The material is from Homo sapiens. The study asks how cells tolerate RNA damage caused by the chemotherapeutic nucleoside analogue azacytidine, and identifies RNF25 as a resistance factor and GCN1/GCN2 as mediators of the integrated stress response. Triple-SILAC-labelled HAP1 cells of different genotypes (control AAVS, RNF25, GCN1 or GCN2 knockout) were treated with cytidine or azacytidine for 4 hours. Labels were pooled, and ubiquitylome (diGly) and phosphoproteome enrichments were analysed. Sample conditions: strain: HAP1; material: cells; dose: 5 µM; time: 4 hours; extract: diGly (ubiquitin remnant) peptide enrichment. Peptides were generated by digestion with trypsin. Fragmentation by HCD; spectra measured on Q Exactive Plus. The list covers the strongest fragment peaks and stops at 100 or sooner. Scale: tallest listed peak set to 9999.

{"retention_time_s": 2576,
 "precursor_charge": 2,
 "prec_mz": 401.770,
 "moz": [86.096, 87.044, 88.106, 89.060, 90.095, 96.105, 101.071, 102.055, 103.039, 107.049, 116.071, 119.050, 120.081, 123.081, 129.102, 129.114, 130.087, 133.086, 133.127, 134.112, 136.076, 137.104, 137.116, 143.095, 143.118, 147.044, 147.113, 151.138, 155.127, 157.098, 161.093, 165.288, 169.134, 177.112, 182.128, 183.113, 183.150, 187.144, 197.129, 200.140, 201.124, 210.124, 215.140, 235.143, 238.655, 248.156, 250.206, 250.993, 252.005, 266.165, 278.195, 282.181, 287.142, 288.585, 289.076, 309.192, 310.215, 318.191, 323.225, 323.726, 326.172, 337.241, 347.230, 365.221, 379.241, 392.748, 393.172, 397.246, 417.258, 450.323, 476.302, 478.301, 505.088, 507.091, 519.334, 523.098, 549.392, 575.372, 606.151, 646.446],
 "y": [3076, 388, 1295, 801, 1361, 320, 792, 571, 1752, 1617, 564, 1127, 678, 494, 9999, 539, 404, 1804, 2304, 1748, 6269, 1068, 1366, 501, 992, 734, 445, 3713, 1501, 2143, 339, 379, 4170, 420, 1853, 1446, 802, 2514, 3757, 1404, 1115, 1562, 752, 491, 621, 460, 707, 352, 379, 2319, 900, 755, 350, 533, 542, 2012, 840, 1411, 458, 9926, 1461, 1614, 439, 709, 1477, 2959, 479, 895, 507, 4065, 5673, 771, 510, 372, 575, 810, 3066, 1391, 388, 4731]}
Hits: {"GVPVISVK[+4.0251]": "near certain, 99%"}
Chemical formula: C37H63[2H]4N9O10
Calculated monoisotopic mass: 801.5262 Da
Share of listed intensity explained: 38%
Bond coverage: 6 of 7
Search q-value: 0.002
Taxon: Homo sapiens
Residues whose order the peaks leave open: G1-V2
Ion assignments: 86.10 imm. L/I | 129.10 a2 | 133.13 y1-H2O | 134.11 y1-NH3 | 151.14 y1 | 157.10 b2 | 250.21 y2 | 310.22 internal-PVI | 323.73 y6 2+ | 337.24 y3 | 397.25 internal-PVIS | 450.32 y4 | 549.39 y5 | 646.45 y6